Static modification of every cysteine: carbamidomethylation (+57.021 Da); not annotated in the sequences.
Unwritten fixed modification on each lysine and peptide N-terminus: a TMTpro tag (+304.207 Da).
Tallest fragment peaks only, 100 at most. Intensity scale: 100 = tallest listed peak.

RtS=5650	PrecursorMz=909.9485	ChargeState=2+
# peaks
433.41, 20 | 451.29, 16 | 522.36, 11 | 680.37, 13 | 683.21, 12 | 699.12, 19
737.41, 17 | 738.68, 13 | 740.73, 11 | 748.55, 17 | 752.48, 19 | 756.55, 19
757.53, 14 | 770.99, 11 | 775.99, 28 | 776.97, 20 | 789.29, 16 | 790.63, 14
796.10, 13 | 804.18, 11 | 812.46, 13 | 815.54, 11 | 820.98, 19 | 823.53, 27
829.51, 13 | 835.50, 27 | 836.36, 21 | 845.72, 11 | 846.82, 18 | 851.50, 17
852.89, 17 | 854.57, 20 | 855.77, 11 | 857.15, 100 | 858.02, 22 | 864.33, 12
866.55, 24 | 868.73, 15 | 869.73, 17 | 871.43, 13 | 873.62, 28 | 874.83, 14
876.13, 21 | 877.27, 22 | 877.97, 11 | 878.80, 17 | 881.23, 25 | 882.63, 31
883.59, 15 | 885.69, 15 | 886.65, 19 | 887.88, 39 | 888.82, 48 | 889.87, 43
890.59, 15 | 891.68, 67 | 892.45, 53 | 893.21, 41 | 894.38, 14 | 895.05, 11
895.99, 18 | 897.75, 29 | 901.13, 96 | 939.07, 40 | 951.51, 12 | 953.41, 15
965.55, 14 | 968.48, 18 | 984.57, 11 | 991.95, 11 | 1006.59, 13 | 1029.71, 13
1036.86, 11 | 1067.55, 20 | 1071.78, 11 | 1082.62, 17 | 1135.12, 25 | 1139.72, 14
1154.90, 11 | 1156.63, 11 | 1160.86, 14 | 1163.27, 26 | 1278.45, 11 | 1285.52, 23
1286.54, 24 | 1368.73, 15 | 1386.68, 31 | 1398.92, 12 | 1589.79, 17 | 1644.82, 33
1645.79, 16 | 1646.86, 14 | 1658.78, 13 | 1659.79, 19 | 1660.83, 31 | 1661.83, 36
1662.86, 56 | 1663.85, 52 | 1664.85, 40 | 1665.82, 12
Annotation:
y_5	680.37
y_7	854.57
y_8	968.48
y_9	1067.55
y_12	1386.68
b_1	433.41
b_4	752.48
b_5	851.50
b_6	965.55
b_8	1139.72
b_12	1644.82
a_5	823.53
prec-H2O²⁺	901.13
b_12+i	1645.79
Proposed peptides:
* QSTMVNSSNYLDR (90%)
Modified residues: only the fixed ones
Molecular formula: C69[13C]7H124N20[15N]2O27S
Precursor mass error: -4.3 ppm
Matched intensity: 16%
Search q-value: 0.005
Protein: DEP domain-containing protein 7 (DEPDC7, Q96QD5)
Organism: Homo sapiens
Precursor neutral mass: 1817.882 Da

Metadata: This sample is of Homo sapiens origin. Experimental condition: strain: HEK293A; material: cells; extract: streptavidin pulldown of biotinylated proteins; multiplexed conditions: Galphaq(Q209L)-TurboID, Galphaq(wild type)-TurboID, TurboID-CaaX control. Enzyme used for proteolysis: trypsin. Precursors were fragmented using CID; instrument: Orbitrap Fusion. Fragment m/z values are accurate only to about 0.5.